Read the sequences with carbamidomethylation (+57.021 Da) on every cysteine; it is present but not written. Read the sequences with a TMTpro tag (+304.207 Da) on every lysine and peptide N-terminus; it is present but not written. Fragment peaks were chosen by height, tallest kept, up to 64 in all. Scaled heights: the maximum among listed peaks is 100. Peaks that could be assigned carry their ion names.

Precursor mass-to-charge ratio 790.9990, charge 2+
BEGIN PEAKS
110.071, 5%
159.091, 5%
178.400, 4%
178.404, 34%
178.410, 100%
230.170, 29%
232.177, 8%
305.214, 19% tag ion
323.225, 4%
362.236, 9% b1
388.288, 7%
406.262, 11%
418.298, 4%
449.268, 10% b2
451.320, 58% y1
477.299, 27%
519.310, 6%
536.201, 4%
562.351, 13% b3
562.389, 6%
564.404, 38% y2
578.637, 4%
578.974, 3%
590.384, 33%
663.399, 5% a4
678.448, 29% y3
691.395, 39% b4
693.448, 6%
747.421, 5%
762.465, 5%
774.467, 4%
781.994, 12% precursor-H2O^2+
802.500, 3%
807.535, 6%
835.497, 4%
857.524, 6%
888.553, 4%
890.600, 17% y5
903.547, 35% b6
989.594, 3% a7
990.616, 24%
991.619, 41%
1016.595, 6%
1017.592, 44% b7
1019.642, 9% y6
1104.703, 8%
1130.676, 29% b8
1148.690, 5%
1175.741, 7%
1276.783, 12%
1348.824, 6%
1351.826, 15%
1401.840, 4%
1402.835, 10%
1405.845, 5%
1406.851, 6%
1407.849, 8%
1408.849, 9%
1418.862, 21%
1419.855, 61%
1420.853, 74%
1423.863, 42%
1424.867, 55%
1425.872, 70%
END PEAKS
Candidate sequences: {"GSLEVLNLK": "very high"}
Modifications: only the fixed ones | Chemical formula: C59[13C]14H127N13[15N]4O20 | Calculated mass: 1579.9794 Da | Error: +2.5 ppm | Bonds covered: 7 of 8 | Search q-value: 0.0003 | Species: Homo sapiens | Precursor neutral mass: 1579.983 Da

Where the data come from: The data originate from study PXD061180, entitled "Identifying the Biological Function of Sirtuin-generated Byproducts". The biological material was derived from Homo sapiens. The sample: strain: HCT116; material: cell lysate; extract: soluble fraction after 48-58 °C heat gradient; multiplexed treatments: water control, O-acetyl-ADP-ribose, ADP-ribose, nicotinamide, NAD, AMP (1 mM each). Proteolysis: trypsin. Note that the data were acquired on Orbitrap Fusion Lumos with HCD fragmentation.